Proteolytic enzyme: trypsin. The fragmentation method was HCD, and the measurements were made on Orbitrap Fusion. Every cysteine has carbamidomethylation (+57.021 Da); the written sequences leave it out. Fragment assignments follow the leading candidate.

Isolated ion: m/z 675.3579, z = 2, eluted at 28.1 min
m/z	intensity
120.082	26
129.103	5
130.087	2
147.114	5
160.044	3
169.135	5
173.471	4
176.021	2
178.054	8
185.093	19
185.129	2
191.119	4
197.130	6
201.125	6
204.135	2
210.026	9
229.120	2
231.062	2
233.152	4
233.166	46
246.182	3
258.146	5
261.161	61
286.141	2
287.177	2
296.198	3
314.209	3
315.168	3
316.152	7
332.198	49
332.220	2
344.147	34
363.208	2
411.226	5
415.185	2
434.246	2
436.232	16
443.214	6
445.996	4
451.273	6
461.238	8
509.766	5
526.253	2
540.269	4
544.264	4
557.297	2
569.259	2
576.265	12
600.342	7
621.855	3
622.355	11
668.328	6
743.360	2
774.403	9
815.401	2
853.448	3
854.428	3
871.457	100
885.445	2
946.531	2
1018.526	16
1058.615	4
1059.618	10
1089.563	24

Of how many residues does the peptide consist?
Number of residues: 12.

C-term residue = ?
K (lysine).

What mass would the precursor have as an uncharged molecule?
1348.701 Da; that is (m/z − 1.00728) times 2.

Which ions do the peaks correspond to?
y8 = 871.457, b2 = 261.161, b3 = 332.198, a2 = 233.166, int(VDE) = 344.147, F immonium = 120.082, y10 = 1089.563, y8^2+ = 436.232, b9 = 1018.526, y5 = 576.265, y7 = 774.403, y4 = 461.238, int(PV) = 197.130, int(PVVDEQ) = 668.328, int(VVDE) = 443.214, int(PVVD) = 411.226, y1 = 147.114, y9^2+ = 509.766, int(PV-CO) = 169.135, y1-H2O = 129.103, int(PVVDE) = 540.269, int(PVV) = 296.198, y3-NH3 = 315.168, y8-H2O = 853.448, y8-NH3 = 854.428, int(LA) = 185.129, y1-NH3 = 130.087, y2 = 204.135

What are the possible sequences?
FLAFPVVDEQGK (confidence 0.99)

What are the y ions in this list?
y1, y2, y4, y5, y7, y8, y9 and y10.